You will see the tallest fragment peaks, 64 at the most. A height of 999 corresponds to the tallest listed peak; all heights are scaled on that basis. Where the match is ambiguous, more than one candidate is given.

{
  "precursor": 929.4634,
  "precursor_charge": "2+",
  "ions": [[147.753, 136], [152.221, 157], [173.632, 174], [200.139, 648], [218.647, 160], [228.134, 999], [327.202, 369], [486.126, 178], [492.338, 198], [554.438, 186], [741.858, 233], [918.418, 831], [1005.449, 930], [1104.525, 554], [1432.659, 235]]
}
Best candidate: NIVVDNVVSPSAGSNEEK
Match confidence: 0.90
Modified residues: none | Theoretical neutral mass: 1856.9116 Da | Share of listed intensity explained: 76% | Bonds covered: 6 of 17 | Protein: Nesprin-1-like isoform X1 (LOC113497210, A0A7E5VVT2) | Protein positions: 10591-10608 | Organism: Trichoplusia ni | Observed mass: 1856.912 Da | Stretches of unproven order: N1-I2, D5-V7, P10-K18
Fragment assignments:
ion	m/z
b2	228.134
y10	1005.449
y9	918.418
a2	200.139
y11	1104.525
b3	327.202
y14	1432.659

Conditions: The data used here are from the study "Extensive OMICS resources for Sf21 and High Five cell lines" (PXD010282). Species listed for the study: Spodoptera frugiperda and Trichoplusia ni. Sample conditions: strain: High Five; material: cells; extract: tryptic peptides, high pH reversed-phase prefractionated; method: MaxQuant Andromeda peak list, HCD FTMS. Enzymatic digestion was performed using trypsin. Fragments with a clear isotope pattern were recalculated as singly charged ions.